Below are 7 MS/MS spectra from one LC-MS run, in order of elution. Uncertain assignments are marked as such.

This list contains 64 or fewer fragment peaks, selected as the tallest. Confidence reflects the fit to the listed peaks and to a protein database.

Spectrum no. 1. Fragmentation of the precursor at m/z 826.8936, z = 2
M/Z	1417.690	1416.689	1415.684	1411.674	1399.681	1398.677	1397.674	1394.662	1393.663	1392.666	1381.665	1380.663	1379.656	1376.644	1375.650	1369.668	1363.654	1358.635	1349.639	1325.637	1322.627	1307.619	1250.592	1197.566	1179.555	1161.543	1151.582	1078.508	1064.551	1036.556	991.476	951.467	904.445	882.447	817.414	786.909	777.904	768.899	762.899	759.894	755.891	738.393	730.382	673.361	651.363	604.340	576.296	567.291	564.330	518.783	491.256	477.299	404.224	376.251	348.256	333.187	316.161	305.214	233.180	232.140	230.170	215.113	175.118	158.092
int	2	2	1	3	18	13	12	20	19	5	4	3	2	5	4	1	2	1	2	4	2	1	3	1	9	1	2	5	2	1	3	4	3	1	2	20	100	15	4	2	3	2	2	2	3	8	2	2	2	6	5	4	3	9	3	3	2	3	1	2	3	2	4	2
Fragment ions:
y1-NH3 158.092
y1 175.118
y2-NH3 215.113
y2 232.140
cleaved tag 305.214
y3-NH3 316.161
y3 333.187
a1 348.256
b1 376.251
y4 404.224
b2 477.299
y5 491.256
b3 564.330
y6 604.340
b4 651.363
y7-H3PO4 673.361
y8-H3PO4 730.382
b5 738.393
precursor-H3PO4++ 777.904
y9-H3PO4 817.414
b7 882.447
y10-H3PO4 904.445
b8-H3PO4 951.467
y11-H3PO4 991.476
b9-H3PO4 1064.551
y12-H3PO4 1078.508
b10-H3PO4 1151.582
y13-H3PO4 1179.555
Assignment: (tmtpro)-ATSSSSGS(ph)LSATGR
Match probability: 0.99
PTMs: a TMTpro tag on the N-terminus and phosphorylation on S8 | Explained intensity: 50% | Taxon: Homo sapiens | Residues whose order the peaks leave open: S6-G7

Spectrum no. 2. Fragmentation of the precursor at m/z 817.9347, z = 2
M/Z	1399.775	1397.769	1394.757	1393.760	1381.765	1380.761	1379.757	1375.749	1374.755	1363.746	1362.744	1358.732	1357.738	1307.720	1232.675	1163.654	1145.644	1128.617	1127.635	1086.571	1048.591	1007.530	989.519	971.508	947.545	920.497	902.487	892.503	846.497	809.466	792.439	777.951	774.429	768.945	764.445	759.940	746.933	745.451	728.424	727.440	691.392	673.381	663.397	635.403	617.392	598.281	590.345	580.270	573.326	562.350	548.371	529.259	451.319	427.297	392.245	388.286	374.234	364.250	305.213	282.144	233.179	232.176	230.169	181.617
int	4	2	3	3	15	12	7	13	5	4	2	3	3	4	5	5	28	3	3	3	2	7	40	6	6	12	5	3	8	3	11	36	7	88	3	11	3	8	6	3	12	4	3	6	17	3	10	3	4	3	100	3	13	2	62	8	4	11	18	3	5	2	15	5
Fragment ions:
cleaved tag 305.213
a1 364.250
b1 392.245
y1 451.319
int(PTTTQ) 529.259
y2 548.371
a3 562.350
y8-H3PO4++ 573.326
b3 590.345
y3-H3PO4 617.392
a4 663.397
b4-H2O 673.381
b4 691.392
y4-H3PO4 745.451
a5 764.445
precursor-H3PO4++ 768.945
b5-H2O 774.429
b5 792.439
y5-H3PO4 846.497
a6 892.503
b6-H2O 902.487
b6 920.497
y6-H3PO4 947.545
b7-H3PO4 989.519
y7-H3PO4 1048.591
b8-H3PO4 1086.571
y8-H3PO4 1145.644
Assignment: (tmtpro)-SPTTTQS(ph)PK(tmtpro)
Match probability: 0.99
PTMs: a TMTpro tag on the N-terminus, phosphorylation on S7 and a TMTpro tag on K9 | Explained intensity: 68% | Taxon: Homo sapiens | Residues whose order the peaks leave open: P2-T3

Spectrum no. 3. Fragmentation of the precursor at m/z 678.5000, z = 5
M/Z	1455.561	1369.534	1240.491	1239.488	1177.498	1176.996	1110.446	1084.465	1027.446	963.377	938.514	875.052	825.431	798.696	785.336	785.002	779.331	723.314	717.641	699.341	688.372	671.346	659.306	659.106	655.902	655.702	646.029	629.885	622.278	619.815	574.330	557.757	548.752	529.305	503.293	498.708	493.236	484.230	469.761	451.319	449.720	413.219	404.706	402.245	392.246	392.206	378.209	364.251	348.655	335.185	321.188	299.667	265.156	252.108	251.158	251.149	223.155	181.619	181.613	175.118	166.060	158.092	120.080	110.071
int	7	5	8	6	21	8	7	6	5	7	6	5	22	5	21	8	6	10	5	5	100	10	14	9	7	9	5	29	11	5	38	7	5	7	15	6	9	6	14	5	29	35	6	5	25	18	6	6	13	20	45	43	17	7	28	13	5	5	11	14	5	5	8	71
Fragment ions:
imm. H 110.071
imm. F 120.080
y1-NH3 158.092
y1 175.118
int(LH-CO) 223.155
int(LH) 251.149
int(HN) 252.108
b2++ 265.156
b3-H3PO4++ 299.667
b4-H3PO4++ 335.185
b3++ 348.655
a1 364.251
b5-H3PO4++ 392.206
b1 392.246
y3 402.245
y7-NH3++ 404.706
y7++ 413.219
b6-H3PO4++ 449.720
y8++ 469.761
b7-H3PO4++ 493.236
b6++ 498.708
y4 503.293
b2 529.305
b8-H3PO4++ 557.757
y5 574.330
y12++ 619.815
b9-H3PO4++ 622.278
y6-NH3 671.346
y6 688.372
y7 825.431
y8 938.514
b19-H3PO4++ 1176.996
b19-H3PO4++ isotope 1177.498
Assignment: (tmtpro)-SHS(ph)ANDSEEFFREDDGGADLHNATNLR
Match probability: 0.99
PTMs: a TMTpro tag on the N-terminus and phosphorylation on S3 | Explained intensity: 67% | Taxon: Homo sapiens | Residues whose order the peaks leave open: A4-D6, S7-D15, G16-D19, N25-L26

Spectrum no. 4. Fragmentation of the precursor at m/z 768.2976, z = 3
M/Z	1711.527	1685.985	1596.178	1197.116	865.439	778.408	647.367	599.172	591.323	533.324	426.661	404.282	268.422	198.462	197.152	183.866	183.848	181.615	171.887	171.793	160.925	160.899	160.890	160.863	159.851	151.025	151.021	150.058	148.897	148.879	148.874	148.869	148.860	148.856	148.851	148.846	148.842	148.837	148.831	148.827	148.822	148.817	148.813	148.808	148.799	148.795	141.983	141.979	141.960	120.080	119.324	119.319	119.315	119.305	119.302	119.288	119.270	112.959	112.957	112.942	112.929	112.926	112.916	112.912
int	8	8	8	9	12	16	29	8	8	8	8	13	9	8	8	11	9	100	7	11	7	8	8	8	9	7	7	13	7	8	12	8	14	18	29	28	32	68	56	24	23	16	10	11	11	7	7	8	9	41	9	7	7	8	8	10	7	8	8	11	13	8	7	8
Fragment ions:
imm. F 120.080
y1 150.058
b1 404.282
b2 533.324
b3 647.367
b4 778.408
b5 865.439
Assignment: (tmtpro)-VENMSS(ph)NQDGNDSDEFM
Match probability: 0.60
Runners-up: (tmtpro)-VENMSSNQDGNDS(ph)DEFM 0.25
The doubt is over which residue is modified.
Taxon: Homo sapiens

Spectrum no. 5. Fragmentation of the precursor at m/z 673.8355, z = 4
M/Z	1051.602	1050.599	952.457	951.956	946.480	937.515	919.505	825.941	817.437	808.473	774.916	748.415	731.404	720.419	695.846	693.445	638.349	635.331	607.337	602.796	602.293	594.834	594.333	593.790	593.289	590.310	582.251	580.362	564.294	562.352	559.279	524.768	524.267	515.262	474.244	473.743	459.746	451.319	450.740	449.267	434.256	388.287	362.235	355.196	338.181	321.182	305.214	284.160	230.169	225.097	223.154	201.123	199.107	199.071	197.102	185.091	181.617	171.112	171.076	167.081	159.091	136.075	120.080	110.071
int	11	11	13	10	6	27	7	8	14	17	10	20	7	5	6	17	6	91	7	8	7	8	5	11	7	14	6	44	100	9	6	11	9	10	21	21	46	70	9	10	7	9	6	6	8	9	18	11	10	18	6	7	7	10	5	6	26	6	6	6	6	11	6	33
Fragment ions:
imm. H 110.071
int(SH-CO) 197.102
int(SH) 225.097
cleaved tag 305.214
int(SHI) 338.181
b1 362.235
b2 449.267
y1 451.319
y2-H2O 562.352
b3 564.294
y2 580.362
y7++ 594.333
y7++ isotope 594.834
a4 607.337
b4 635.331
y3 693.445
a5 720.419
b5 748.415
y4 808.473
b6-H3PO4 817.437
y5-H2O 919.505
y5 937.515
b7-H3PO4 946.480
y6 1050.599
y6 isotope 1051.602
Assignment: (tmtpro)-GSDALS(ph)ETSSVSHIEDLEK(tmtpro)
Match probability: 0.90
PTMs: a TMTpro tag on the N-terminus, phosphorylation on S6 and a TMTpro tag on K19 | Explained intensity: 59% | Taxon: Homo sapiens | Residues whose order the peaks leave open: S6-S12

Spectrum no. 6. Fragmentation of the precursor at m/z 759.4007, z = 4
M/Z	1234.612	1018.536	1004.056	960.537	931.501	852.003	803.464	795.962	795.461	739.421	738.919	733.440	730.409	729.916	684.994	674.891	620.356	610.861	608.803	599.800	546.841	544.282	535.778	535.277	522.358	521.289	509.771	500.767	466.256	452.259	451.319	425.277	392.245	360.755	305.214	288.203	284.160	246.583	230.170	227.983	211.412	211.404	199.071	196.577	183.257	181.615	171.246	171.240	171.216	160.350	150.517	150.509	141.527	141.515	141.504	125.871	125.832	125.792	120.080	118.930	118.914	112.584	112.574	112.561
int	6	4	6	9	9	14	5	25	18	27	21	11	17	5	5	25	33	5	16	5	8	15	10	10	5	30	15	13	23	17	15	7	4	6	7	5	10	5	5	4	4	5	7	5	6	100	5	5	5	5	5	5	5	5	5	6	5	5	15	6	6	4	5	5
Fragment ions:
cleaved tag 305.214
y3++ 360.755
b1 392.245
y4++ 425.277
y1 451.319
b2 521.289
y7++ 610.861
b3 620.356
y8++ 674.891
y9-H2O++ 729.916
y9-NH3++ 730.409
b4 733.440
y9++ 738.919
y9++ isotope 739.421
y10++ 795.461
y10++ isotope 795.962
y11++ 852.003
b6-H3PO4 931.501
b7-H3PO4 1018.536
b9-H3PO4 1234.612
Assignment: (tmtpro)-SEVLS(ph)ESSELLQQELEELRK(tmtpro)
Match probability: 0.90
Runners-up: (tmtpro)-SEVLSES(ph)SELLQQELEELRK(tmtpro) 0.10
The doubt is over which residue is modified.
PTMs: a TMTpro tag on the N-terminus, phosphorylation on S5 and a TMTpro tag on K20 | Explained intensity: 41% | Taxon: Homo sapiens | Residues whose order the peaks leave open: S5-E9, E14-E16, L18-R19

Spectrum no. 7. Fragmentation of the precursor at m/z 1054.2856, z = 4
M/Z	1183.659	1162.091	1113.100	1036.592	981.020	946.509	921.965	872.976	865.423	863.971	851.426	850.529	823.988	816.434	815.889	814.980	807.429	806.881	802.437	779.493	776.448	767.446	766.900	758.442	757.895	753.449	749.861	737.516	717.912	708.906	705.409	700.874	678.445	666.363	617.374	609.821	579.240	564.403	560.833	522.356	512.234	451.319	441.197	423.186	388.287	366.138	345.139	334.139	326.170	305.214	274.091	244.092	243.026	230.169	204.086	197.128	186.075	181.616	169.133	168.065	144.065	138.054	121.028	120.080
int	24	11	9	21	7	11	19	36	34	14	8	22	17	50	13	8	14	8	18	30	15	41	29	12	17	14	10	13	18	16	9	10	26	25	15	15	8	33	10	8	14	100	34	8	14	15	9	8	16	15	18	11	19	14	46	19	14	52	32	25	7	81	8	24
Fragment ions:
imm. F 120.080
int(PV-CO) 169.133
int(PV) 197.128
int(QD) 244.092
cleaved tag 305.214
int(PVE) 326.170
int(FGE) 334.139
int(TQD) 345.139
int(DPVE) 441.197
y1 451.319
int(PVEDA) 512.234
y2 564.403
b6-H3PO4++ 609.821
b7-H3PO4++ 666.363
y3 678.445
b1 737.516
b8-H2O++ 749.861
b9-H3PO4++ 766.900
y4 779.493
b9-H2O++ 806.881
b9++ 815.889
b10-H3PO4++ 816.434
y5 850.529
b10++ 865.423
b11-H3PO4++ 872.976
b11++ 921.965
b12-H3PO4++ 946.509
y7 1036.592
b16-H3PO4++ 1162.091
y8 1183.659
Assignment: (tmtpro)-K(tmtpro)SS(ph)TGS(ph)ISNVLFSTQDPVEDAVFGEATNLK(tmtpro)
Match probability: 0.30
Runners-up: (tmtpro)-K(tmtpro)S(ph)STGS(ph)ISNVLFSTQDPVEDAVFGEATNLK(tmtpro) 0.20; (tmtpro)-K(tmtpro)S(ph)S(ph)TGSISNVLFSTQDPVEDAVFGEATNLK(tmtpro) 0.15; (tmtpro)-K(tmtpro)SST(ph)GS(ph)ISNVLFSTQDPVEDAVFGEATNLK(tmtpro) 0.15
The doubt is over which residue is modified.

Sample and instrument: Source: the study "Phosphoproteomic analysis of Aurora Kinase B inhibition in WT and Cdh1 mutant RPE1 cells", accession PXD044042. Organism of origin: Homo sapiens. Sample conditions: strain: RPE1; material: cells; tmt mix: wild type and Cdh1 mutant, barasertib and untreated. Proteins were digested with trypsin. The mass spectrometer used was Orbitrap Eclipse, with HCD as the fragmentation method.